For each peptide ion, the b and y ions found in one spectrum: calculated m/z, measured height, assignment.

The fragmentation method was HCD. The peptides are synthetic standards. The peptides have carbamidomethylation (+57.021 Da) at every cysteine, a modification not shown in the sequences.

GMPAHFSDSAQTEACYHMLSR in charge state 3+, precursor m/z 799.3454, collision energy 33
175.119 29 y1
189.069 11 b2
262.151 28 y2
286.122 11 b3
322.171 19 y5²⁺
375.235 35 y3
403.703 9 y6²⁺
483.718 11 y7²⁺
494.218 19 b5
506.276 55 y4
519.236 18 y8²⁺
565.240 3 b11²⁺
583.758 7 y9²⁺
615.764 3 b12²⁺
634.282 8 y10²⁺
641.286 14 b6
643.334 65 y5
680.285 3 b13²⁺
698.311 4 y11²⁺
733.829 3 y12²⁺
777.345 4 y13²⁺
806.398 50 y6
834.859 3 y14²⁺
843.345 9 b8
878.375 13 y15²⁺
930.377 11 b9
951.909 16 y16²⁺
966.428 69 y7
1001.415 26 b10
1020.439 15 y17²⁺
1037.466 100 y8
1129.473 13 b11
1166.508 54 y9
1230.521 4 b12
1267.556 63 y10
1359.563 3 b13
1395.614 14 y11
1466.651 5 y12
1553.683 6 y13
1590.631 4 b15
1755.743 8 y15
1902.811 3 y16

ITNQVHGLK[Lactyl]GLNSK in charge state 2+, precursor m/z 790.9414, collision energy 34
147.113 23 y1
215.139 15 b2
234.145 31 y2
329.182 13 b3
348.188 30 y3
457.241 32 b4
513.291 17 y9²⁺
518.293 32 y5
556.309 8 b5
683.875 13 y12²⁺
693.368 14 b6
718.409 23 y6
734.399 12 y13²⁺
750.389 9 b7
831.493 12 y7
863.473 15 b8
888.515 57 y8
1025.574 100 y9
1063.589 15 b9
1120.611 17 b10
1124.642 25 y10
1347.738 7 b12
1366.744 8 y12

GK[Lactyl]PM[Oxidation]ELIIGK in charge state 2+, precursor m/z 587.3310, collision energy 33
147.113 12 y1
204.134 28 y2
258.145 49 b2
317.218 17 y3
355.198 1 b3
410.236 1 y7²⁺
430.302 10 y4
458.762 100 y8²⁺
502.233 1 b4
543.386 8 y5
558.820 1 y9²⁺
672.429 15 y6
819.464 11 y7
857.444 2 b7
916.517 91 y8
970.528 1 b8

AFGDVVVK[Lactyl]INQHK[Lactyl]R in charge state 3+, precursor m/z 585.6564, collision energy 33
175.119 48 y1
219.113 36 b2
276.134 13 b3
375.235 19 y2
377.701 6 y5²⁺
391.161 8 b4
490.230 6 b5
512.294 16 y3
534.301 34 y7²⁺
583.836 35 y8²⁺
633.370 46 y9²⁺
640.353 17 y4
682.904 21 y10²⁺
740.418 11 y11²⁺
754.395 60 y5
768.928 49 y12²⁺
867.480 69 y6
1067.596 100 y7
1166.664 60 y8
1265.732 10 y9

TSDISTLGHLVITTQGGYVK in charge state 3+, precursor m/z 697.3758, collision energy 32
147.113 100 y1
189.087 65 b2
246.181 40 y2
304.114 81 b3
326.177 10 y6²⁺
417.198 16 b4
456.725 9 b9²⁺
466.266 20 y4
504.230 14 b5
513.267 7 b10²⁺
523.287 28 y5
651.346 11 y6
658.372 22 y12²⁺
669.867 7 b13²⁺
686.883 17 y13²⁺
793.949 8 y15²⁺
837.465 57 y16²⁺
841.441 5 b17²⁺
853.441 47 y8
894.007 34 y17²⁺
912.442 5 b9
951.520 49 y18²⁺
966.525 34 y9
972.507 3 b19²⁺
1025.526 5 b10
1065.594 42 y10
1178.678 15 y11
1237.679 7 b12
1315.737 2 y12

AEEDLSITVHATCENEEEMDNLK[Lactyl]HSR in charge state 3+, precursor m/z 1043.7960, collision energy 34
175.119 43 y1
201.087 100 b2
262.151 45 y2
330.130 14 b3
399.210 69 y3
413.730 15 y6²⁺
445.157 53 b4
558.241 14 b5
599.326 44 y4
645.273 13 b6
826.453 60 y6
941.480 45 y7
1072.520 41 y8
1201.563 58 y9
1267.616 15 b12
1330.606 47 y10

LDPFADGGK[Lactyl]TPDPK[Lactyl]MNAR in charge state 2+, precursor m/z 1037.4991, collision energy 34
175.119 15 y1
229.118 4 b2
246.156 4 y2
326.171 3 b3
360.199 7 y3
491.239 7 y4
544.277 5 b5
659.304 3 b6
773.346 2 b8
788.408 100 y6
903.435 3 y7
923.444 4 y16²⁺
973.463 7 b9
1000.488 44 y8
1074.510 3 b10
1101.536 22 y9
1358.673 7 y11
1415.695 21 y12
1530.722 14 y13
1601.759 12 y14

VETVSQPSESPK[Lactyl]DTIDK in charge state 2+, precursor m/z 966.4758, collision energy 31
147.113 11 y1
229.118 44 b2
262.140 9 y2
330.166 58 b3
375.224 4 y3
429.234 13 b4
476.271 6 y4
516.266 9 b5
552.775 2 y9²⁺
591.298 12 y5
644.325 8 b6
644.817 5 y11²⁺
888.467 33 y7
893.423 2 b16²⁺
957.452 2 b9
975.499 25 y8
1104.542 4 y9
1191.574 10 y10
1288.627 100 y11
1416.685 2 y12
1503.717 11 y13
1602.786 2 y14
1703.833 1 y15

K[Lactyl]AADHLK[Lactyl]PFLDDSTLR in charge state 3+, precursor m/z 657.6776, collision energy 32
175.119 21 y1
272.160 14 b2
288.203 5 y2
296.158 1 y5²⁺
298.145 11 b5²⁺
343.198 6 b3
354.687 2 b6²⁺
389.251 7 y3
410.214 1 y7²⁺
454.745 44 b7²⁺
458.225 7 b4
476.283 31 y4
483.748 1 y8²⁺
503.272 12 b8²⁺
532.275 27 y9²⁺
576.806 7 b9²⁺
591.310 29 y5
595.283 27 b5
632.333 5 y10²⁺
633.348 1 b10²⁺
706.337 56 y6
708.367 52 b6
757.404 1 y12²⁺
814.918 1 y13²⁺
819.421 51 y7
842.415 1 b14²⁺
850.436 7 y14²⁺
885.955 4 y15²⁺
908.484 57 b7
966.489 21 y8
1005.536 2 b8
1063.542 100 y9
1152.605 8 b9
1263.658 7 y10
1265.689 1 b10